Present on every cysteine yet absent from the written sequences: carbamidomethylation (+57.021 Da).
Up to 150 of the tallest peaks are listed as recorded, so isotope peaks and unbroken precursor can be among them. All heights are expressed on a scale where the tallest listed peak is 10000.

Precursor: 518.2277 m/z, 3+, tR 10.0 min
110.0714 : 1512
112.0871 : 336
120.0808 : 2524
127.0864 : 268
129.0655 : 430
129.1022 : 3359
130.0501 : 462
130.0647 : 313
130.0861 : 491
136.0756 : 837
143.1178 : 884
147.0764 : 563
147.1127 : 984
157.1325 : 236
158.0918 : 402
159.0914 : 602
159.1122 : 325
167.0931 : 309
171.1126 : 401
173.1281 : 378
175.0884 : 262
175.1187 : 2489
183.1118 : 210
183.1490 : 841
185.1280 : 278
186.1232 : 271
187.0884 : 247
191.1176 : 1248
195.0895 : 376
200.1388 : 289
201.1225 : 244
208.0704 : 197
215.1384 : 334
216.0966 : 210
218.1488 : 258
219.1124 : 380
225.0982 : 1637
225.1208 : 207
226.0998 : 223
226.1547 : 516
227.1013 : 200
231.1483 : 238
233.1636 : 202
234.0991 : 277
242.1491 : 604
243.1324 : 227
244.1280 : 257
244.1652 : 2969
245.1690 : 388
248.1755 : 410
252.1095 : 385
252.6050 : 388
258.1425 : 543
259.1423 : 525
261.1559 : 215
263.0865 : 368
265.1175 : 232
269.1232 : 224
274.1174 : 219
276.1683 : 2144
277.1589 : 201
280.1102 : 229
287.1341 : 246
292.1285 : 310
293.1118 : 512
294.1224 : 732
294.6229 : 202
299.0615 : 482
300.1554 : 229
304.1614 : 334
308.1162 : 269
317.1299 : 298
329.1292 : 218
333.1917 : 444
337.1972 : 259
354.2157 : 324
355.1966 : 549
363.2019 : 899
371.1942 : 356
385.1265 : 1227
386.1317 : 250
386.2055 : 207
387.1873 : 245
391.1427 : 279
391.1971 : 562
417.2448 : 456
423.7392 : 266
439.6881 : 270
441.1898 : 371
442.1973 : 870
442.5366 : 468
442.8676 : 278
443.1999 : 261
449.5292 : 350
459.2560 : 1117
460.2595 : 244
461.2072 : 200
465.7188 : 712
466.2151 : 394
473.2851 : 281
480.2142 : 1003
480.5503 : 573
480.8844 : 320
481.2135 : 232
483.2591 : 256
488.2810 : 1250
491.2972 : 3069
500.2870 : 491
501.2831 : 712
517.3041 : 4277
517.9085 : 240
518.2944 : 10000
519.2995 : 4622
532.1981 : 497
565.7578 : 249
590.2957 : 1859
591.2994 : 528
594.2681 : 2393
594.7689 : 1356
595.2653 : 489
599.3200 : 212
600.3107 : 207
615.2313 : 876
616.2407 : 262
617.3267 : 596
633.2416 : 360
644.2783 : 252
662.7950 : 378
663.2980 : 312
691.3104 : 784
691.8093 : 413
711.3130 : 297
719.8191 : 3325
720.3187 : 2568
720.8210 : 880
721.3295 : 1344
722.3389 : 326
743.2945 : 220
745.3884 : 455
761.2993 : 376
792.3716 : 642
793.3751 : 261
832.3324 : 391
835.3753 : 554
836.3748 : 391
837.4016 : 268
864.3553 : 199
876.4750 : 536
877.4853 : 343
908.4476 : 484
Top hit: SHCFTQAMMSQPK 99%
Modified residues: only the fixed ones; Precursor mass error: -1.3 ppm; Share of listed intensity explained: 24%; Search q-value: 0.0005; Order taken from the database: S1-H2, S10-Q11
Peak annotations:
- y1-H2O, 129.1022
- y2, 244.1652
- immonium F, 120.0808
- y5, 590.2957
- b2, 225.0982
- immonium H, 110.0714
- b3, 385.1265
- y4, 459.2560
- y1, 147.1127
- b5-H2O, 615.2313
- y7, 792.3716
- y3-NH3, 355.1966
- y5 M+1, 591.2994
- y2-H2O, 226.1547
- b4, 532.1981
- y1-NH3, 130.0861
- b7, 832.3324
- y2 M+1, 245.1690
- b6, 761.2993
- b5, 633.2416
- y3-H2O, 354.2157
- b5++, 317.1299
- b5-H2O++, 308.1162
- y7 M+1, 793.3751
- b3 M+1, 386.1317
- y5-NH3++, 287.1341
- y4 M+1, 460.2595
- b2 M+1, 226.0998
- b6-H2O, 743.2945

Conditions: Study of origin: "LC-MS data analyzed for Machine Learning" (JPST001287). The sample analysed here came from Mus musculus. Recorded for this sample: strain: C57BL/6; material: liver; health: healthy adult male; extract: tryptic and Lys-C peptides. Digestion enzyme: trypsin. The data come from Q Exactive.